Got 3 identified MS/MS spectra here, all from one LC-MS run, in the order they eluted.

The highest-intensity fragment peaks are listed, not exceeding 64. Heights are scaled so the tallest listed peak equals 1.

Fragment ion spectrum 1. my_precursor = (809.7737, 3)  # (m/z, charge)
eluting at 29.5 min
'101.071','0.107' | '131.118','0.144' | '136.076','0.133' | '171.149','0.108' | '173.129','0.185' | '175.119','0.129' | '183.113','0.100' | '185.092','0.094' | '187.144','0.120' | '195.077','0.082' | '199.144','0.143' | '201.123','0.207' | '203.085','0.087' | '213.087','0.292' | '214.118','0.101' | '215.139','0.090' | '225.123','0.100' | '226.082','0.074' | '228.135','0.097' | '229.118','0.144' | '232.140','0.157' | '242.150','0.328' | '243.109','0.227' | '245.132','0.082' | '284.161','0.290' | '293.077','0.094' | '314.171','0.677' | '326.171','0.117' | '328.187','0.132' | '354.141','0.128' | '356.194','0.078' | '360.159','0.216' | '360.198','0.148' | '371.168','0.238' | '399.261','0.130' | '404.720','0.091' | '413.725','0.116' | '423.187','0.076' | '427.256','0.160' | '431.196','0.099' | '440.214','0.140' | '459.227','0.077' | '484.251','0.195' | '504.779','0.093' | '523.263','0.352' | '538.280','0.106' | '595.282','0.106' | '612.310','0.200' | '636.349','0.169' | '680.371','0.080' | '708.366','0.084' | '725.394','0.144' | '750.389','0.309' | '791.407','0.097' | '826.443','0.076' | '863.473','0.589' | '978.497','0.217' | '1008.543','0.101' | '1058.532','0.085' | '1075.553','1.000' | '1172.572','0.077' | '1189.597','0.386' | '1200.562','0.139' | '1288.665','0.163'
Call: IQNQQLTLSIVNPDLNLYQGR
Probability correct: 0.99
Modified residues: none
Ion assignments: y9 (1075.553), y7 (863.473), y10 (1189.597), y4 (523.263), b2 (242.150), y6 (750.389), PD internal (213.087), QNQ internal (371.168), QN internal (243.109), y8 (978.497), LS internal (201.123), b5 (612.310), b4 (484.251), LS-CO internal (173.129), y5 (636.349), y11 (1288.665), y2 (232.140), y3 (360.198), b6 (725.394), DL internal (229.118), NPDL internal (440.214), imm. Y (136.076), y1 (175.119), LT-CO internal (187.144), PDL internal (326.171), imm. Q (101.071), b5-NH3 (595.282), y9++ (538.280), b9-H2O (1008.543), VN internal (214.118), b2-NH3 (225.123), LS-H2O internal (183.113), LN internal (228.135), PD-CO internal (185.092), LT internal (215.139), y9-NH3 (1058.532), b6-NH3 (708.366), b3 (356.194), y10-NH3 (1172.572), b7 (826.443)

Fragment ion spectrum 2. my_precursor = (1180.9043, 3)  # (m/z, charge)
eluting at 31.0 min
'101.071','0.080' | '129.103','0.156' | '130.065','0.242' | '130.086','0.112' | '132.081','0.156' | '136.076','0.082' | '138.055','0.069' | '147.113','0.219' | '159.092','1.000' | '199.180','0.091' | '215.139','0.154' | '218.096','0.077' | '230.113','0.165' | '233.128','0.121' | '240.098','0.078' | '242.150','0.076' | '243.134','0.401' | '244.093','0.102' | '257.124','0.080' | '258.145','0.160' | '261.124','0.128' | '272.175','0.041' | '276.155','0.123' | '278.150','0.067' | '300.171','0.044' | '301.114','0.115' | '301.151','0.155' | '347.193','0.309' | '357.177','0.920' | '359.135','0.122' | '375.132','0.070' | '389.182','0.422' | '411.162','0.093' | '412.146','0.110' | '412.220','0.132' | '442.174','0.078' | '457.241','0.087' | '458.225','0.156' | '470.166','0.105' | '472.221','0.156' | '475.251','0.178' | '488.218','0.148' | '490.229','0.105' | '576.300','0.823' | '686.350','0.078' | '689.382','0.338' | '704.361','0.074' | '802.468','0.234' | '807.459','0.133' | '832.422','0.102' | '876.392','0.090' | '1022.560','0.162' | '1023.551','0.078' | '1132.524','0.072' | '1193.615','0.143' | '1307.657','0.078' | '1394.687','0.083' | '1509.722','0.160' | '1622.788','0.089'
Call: IENMPYQTTLQQGDWLIDSNGNGYLITQAEK
Probability correct: 0.99
Modified residues: none
Ion assignments: imm. W (159.092), b3 (357.177), y5 (576.300), PYQ internal (389.182), b2 (243.134), y6 (689.382), y3 (347.193), y7 (802.468), y1 (147.113), y4 (475.251), QT internal (230.113), y9 (1022.560), y14 (1509.722), y2-H2O (258.145), y1-H2O (129.103), y4-NH3 (458.225), GDWL internal (472.221), TQA internal (301.151), a2 (215.139), b4 (488.218), y11 (1193.615), PY internal (261.124), y2 (276.155), GDW internal (359.135), PY-CO internal (233.128), QGD internal (301.114), y1-NH3 (130.086), PYQT internal (490.229), EN internal (244.093), b7 (876.392), y4-H2O (457.241), y13 (1394.687), imm. Y (136.076), imm. Q (101.071), QQ internal (257.124), y12 (1307.657), LQ internal (242.150), PYQTTL internal (704.361), ENM internal (375.132), WL internal (300.171), WL-CO internal (272.175)

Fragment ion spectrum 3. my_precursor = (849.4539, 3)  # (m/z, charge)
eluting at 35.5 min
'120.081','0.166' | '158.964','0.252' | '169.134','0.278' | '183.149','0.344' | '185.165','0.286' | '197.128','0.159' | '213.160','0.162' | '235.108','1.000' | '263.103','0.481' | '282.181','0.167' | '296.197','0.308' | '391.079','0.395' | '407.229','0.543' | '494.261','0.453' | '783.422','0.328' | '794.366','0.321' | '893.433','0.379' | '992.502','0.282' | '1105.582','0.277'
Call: DFTPIATTIADPVVLVVNADSPYK
Probability correct: 0.90
Modified residues: none
Ion assignments: a2 (235.108), y3 (407.229), b2 (263.103), y4 (494.261), y8 (893.433), y7 (794.366), PVV internal (296.197), VL-CO internal (185.165), y9 (992.502), PV-CO internal (169.134), y10 (1105.582), PIA internal (282.181), imm. F (120.081), VL internal (213.160), PV internal (197.128)

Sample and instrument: Protease used: trypsin. Instrument = Q Exactive.